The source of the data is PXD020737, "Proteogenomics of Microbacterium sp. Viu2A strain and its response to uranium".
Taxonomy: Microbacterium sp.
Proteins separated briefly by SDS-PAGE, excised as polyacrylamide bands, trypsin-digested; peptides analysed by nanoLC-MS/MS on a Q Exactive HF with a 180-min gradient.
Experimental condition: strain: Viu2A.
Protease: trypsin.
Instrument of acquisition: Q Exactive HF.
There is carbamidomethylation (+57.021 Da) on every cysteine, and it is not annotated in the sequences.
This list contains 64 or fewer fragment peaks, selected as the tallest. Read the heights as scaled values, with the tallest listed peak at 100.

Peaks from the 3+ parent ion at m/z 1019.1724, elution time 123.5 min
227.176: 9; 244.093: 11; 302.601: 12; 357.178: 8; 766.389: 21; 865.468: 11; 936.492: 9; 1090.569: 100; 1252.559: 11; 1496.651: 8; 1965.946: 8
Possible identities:
- ILQDPNTTFRFDASDLMPGAVGAGTFWK (confidence 60%)
Precursor neutral mass: 3054.495 Da
Ions assigned:
227.176: 9 b2+; 244.093: 11 internal QD; 302.601: 12 ?; 357.178: 8 internal LQD; 766.389: 21 y7+; 865.468: 11 ?; 936.492: 9 y9+; 1090.569: 100 y11+; 1252.559: 11 ?; 1496.651: 8 ?; 1965.946: 8 b17+